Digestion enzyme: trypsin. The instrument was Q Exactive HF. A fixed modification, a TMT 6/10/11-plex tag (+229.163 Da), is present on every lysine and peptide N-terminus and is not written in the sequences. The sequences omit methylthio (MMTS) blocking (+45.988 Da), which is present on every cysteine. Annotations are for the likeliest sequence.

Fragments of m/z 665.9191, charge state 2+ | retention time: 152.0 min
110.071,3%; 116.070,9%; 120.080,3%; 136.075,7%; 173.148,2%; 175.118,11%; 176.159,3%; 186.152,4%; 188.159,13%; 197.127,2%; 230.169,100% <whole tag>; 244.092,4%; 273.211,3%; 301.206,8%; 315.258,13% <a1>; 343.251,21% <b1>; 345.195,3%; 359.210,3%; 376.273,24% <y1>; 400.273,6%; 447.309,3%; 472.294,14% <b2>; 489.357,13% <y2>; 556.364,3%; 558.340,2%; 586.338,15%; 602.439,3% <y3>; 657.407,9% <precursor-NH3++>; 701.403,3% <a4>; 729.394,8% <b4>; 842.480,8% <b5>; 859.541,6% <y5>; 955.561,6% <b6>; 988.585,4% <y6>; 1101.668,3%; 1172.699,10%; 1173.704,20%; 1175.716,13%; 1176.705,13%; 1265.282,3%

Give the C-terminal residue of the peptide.
Lysine [K].

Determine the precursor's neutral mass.
With 1.00728 as the proton mass, (m/z − 1.00728) × 2 = 1329.824 Da.

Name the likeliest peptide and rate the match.
LEQELLK, probability 0.90

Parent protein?
Coiled-coil domain-containing protein 137 (Ccdc137, Q8R0K4, Mus musculus), residues 185 to 191 (other genes whose proteins hold it: 2).

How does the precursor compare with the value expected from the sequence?
The computed m/z is 665.9210; the error is therefore -2.8 ppm.